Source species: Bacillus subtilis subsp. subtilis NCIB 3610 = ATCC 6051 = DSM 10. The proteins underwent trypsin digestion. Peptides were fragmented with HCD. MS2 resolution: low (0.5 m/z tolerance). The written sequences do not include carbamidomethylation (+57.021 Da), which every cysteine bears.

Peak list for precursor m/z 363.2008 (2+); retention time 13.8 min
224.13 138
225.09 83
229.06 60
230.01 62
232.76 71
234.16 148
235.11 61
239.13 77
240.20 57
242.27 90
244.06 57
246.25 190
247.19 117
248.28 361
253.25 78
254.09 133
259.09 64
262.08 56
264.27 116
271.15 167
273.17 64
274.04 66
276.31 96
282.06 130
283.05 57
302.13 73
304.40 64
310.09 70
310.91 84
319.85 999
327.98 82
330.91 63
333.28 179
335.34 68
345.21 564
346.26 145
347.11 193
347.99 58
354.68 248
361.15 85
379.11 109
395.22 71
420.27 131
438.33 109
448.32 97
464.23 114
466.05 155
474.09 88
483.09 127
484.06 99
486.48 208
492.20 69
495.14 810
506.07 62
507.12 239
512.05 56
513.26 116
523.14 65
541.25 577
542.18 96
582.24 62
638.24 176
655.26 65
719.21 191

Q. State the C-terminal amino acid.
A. Lysine (K).

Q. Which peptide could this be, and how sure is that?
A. SPGHSIK, 95%

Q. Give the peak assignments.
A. 347.11 is y3 +SIK | 541.25 is y5 +GH | 271.15 is y5++ | 638.24 is y6 +P | 319.85 is y6++ | 379.11 is b4 | 466.05 is b5 +S | 523.14 is y5-H2O | 224.13 is b3-H2O | 361.15 is b4-H2O | 542.18 is y5 M+1

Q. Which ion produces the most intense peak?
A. That peak, m/z 319.85, is y6++: the last 6 residues (PGHSIK), charge 2+.

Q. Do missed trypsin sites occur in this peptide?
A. Zero.

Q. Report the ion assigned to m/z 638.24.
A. mz=638.24; ion=y6; description=the last 6 residues (PGHSIK), charge 1+

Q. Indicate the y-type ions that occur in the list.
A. y3, y5 and y6.